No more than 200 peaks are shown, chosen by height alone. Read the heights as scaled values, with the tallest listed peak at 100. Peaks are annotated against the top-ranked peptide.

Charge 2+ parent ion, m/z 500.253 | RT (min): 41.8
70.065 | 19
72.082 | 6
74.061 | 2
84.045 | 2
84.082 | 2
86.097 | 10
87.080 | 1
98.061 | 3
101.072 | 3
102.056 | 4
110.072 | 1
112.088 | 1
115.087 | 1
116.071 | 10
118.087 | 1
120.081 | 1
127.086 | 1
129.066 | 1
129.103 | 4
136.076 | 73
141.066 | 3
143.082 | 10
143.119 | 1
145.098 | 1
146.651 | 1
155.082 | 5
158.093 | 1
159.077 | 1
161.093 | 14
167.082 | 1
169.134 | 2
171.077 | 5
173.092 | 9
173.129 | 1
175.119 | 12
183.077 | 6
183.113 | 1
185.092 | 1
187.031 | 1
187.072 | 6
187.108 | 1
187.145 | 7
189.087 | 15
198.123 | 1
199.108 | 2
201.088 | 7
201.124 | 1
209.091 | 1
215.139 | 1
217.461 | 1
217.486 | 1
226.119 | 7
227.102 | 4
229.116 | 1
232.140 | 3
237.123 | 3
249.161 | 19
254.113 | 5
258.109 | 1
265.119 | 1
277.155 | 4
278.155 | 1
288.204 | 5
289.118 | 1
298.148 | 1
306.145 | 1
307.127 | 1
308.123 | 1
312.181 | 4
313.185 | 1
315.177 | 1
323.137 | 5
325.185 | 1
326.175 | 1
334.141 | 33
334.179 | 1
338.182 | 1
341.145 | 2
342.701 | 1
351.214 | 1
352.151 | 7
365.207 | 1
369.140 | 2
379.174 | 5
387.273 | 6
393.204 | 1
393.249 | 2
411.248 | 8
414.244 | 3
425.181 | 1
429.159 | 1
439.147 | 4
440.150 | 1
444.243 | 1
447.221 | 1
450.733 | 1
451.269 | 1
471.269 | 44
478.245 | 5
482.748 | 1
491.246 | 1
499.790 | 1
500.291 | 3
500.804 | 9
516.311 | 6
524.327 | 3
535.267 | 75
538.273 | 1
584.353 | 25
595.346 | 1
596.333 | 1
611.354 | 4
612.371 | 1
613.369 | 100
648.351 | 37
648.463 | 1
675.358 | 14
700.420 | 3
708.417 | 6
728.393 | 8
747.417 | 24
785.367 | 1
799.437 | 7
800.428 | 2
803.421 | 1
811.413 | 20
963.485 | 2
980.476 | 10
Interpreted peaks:
m/z 175.12: y1 +R
m/z 232.14: y2 +G
m/z 379.17: y3 +M(ox)
m/z 478.25: y4 +V
m/z 535.27: y5 +G
m/z 648.35: y6 +L
m/z 811.41: y7 +Y
m/z 189.09: b2 +ST
m/z 352.15: b3 +Y
m/z 158.09: y1-17
m/z 315.18: y3-64
m/z 414.24: y4-64
m/z 471.27: y5-64
m/z 584.35: y6-64
m/z 747.42: y7-64
m/z 171.08: b2-18
m/z 334.14: b3-18
m/z 447.22: b4-18
m/z 161.09: a2
m/z 491.25: prec-18^2
m/z 237.12: int(TY-28)
m/z 249.16: int(YL-28)
m/z 265.12: int(TY)
m/z 277.16: int(YL)
m/z 334.18: int(YLG)
m/z 72.08: imm. V
m/z 74.06: imm. T
m/z 86.10: imm. L/I
m/z 112.09: imm. R-17
m/z 136.08: imm. Y
Best hit: STYLGVM(ox)GR 0.99
Calculated mass: 998.4855 Da
Protein: Importin-11 (IPO11, Q9UI26)
Organism: Homo sapiens

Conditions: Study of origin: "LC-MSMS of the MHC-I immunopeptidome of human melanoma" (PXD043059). The sample derives from Homo sapiens. The samples were not digested with a protease. Acquisition instrument: orbitrap.